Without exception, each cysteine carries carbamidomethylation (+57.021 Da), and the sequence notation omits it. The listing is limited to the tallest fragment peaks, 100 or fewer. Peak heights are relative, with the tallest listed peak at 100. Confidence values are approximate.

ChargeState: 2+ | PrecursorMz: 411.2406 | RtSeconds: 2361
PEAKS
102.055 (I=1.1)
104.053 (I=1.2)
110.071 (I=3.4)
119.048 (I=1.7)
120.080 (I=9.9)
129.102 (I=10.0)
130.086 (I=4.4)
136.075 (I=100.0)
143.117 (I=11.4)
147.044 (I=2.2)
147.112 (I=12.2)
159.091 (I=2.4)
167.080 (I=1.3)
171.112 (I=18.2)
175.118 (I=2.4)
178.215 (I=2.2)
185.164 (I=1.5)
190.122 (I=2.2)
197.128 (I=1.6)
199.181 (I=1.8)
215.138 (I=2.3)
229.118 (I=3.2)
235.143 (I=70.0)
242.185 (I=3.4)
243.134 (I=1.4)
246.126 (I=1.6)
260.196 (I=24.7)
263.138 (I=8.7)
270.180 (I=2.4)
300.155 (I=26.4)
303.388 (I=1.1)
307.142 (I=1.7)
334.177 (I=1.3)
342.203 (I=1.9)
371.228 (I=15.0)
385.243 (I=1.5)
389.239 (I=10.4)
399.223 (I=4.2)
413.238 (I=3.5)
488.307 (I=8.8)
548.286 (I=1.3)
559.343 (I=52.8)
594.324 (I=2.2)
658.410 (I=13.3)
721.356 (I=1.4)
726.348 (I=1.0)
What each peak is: 102.06 is imm. E, 129.10 is y1-H2O, 130.09 is y1-NH3, 136.08 is imm. Y, 143.12 is int(VA-CO), 147.11 is y1, 171.11 is int(VA), 215.14 is int(EL-CO), 229.12 is int(VE), 235.14 is a2, 242.19 is y2-H2O, 243.13 is int(EL), 260.20 is y2, 263.14 is b2, 270.18 is int(VAV), 300.16 is int(AVE), 334.18 is b3, 342.20 is int(VEL), 371.23 is y3-H2O, 389.24 is y3, 399.22 is int(VAVE), 413.24 is int(AVEL), 488.31 is y4, 559.34 is y5, 658.41 is y6
Potential peptides:
1. YVAVELK (confidence 0.99)
PTMs: none; Calculated mass: 820.4695 Da; Precursor mass error: -3.4 ppm; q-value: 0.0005; Organism: Homo sapiens; Neutral mass: 820.467 Da

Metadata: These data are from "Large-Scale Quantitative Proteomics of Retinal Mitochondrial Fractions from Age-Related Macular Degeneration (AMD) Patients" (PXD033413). The specimen is from Homo sapiens. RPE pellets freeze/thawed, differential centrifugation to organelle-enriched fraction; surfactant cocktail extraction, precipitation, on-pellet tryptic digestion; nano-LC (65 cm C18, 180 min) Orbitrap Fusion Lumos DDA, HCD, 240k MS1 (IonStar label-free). Proteins were cut into peptides with trypsin. For these measurements the instrument was Orbitrap Fusion Lumos.